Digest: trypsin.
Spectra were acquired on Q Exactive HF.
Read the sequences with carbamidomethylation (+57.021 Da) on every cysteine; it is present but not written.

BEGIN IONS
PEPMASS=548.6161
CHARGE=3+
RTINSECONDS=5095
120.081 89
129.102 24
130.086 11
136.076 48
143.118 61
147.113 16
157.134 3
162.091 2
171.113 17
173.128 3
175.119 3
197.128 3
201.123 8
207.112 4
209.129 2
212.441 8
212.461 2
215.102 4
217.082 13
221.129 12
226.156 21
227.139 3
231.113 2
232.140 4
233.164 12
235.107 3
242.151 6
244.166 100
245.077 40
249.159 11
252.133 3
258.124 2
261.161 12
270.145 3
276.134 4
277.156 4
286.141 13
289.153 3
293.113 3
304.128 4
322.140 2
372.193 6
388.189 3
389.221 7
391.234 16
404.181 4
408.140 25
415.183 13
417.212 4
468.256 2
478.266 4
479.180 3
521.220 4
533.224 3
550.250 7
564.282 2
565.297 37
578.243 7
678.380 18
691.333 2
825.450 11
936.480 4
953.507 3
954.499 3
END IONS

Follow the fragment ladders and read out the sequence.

The neutral mass of the precursor (m/z 548.6161, 3+) is 1642.826 Da.

y ladder as read from the C-terminus, with water plus a proton (19.018) as the base:
y1 147.113: +128.095 = K
y2 244.166: +97.053 = P
y4 478.266: +234.100 = a gap that fits A + Y, or F + S, or H + P (order open)
y5 565.297: +87.031 = S
y6 678.380: +113.083 = L/I
y7 825.450: +147.070 = F
y8 953.507: +128.057 = Q
Last y -> MH+ (whole peptide): 690.33 = an unassigned stretch

The b ions, taken from the N-terminus, build up from a proton (1.007):
b2 171.113: +170.106 = a gap that fits A + V, or G + L/I (order open)
b3 286.141: +115.028 = D
b4 415.183: +129.042 = E
b5 578.243: +163.060 = Y
b6 691.333: +113.090 = L/I

What the steps support is [170.106]DEYLQFLS[234.100]PK; they leave the rest open. Read L as L or I.

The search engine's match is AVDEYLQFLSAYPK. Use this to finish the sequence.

AV weighs 170.106, for the gap of 170.106.
AY weighs 234.100, for the gap of 234.100.
Whole peptide: calculated 1642.824 Da, measured 1642.826.

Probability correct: 99%
Ions assigned:
- imm(F), 120.081
- y1-H2O, 129.102
- y1-NH3, 130.086
- imm(Y), 136.076
- a2, 143.118
- y1, 147.113
- b2, 171.113
- int. LS-CO, 173.128
- int. LS, 201.123
- int. AY-CO, 207.112
- int. VD, 215.102
- int. DE-CO, 217.082
- y2-H2O, 226.156
- y2-NH3, 227.139
- int. FL-CO, 233.164
- int. AY, 235.107
- int. LQ, 242.151
- y2, 244.166
- int. DE, 245.077
- int. YL-CO, 249.159
- int. FL, 261.161
- int. QF, 276.134
- int. YL, 277.156
- b3, 286.141
- int. EY, 293.113
- int. SAY-H2O, 304.128
- int. SAY, 322.140
- y3-H2O, 389.221
- int. DEY, 408.140
- b4, 415.183
- y8-H2O^2, 468.256
- y4, 478.266
- int. DEYL, 521.220
- a5, 550.250
- y5, 565.297
- b5, 578.243
- y6, 678.380
- b6, 691.333
- y7, 825.450
- y8-NH3, 936.480
- y8, 953.507